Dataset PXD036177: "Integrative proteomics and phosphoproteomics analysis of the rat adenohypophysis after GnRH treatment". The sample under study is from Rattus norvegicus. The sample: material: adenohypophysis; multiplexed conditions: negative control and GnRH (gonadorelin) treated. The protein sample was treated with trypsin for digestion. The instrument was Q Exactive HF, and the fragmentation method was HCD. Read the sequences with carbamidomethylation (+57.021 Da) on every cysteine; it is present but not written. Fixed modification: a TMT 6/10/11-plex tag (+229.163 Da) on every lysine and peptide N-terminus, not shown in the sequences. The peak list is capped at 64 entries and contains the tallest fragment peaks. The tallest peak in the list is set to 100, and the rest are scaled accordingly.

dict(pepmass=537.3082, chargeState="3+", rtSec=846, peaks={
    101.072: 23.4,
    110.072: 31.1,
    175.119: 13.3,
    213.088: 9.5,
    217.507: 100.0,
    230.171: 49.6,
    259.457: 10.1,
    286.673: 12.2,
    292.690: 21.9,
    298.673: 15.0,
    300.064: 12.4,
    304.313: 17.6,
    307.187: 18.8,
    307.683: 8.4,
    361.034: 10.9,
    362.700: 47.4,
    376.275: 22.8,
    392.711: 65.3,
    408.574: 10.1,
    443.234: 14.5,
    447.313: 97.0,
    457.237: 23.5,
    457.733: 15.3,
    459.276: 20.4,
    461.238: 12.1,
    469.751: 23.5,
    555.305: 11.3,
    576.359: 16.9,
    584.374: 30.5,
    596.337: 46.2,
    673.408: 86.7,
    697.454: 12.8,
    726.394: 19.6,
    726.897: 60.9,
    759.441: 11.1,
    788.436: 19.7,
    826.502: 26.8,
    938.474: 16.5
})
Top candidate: EGRPDEIHAK (99%)
Modifications: only the fixed ones
Elemental formula: C64[13C]8H118N18[15N]2O21
Error: +2.4 ppm
Explained intensity: 38%
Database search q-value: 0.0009
Neutral mass: 1608.903 Da
Matched peaks:
  110.072 immonium H
  230.171 cleaved tag
  286.673 b3++
  292.690 y3++
  376.275 y1
  392.711 b5++
  447.313 y2
  457.237 b6++
  555.305 b3-NH3
  584.374 y3
  697.454 y4
  826.502 y5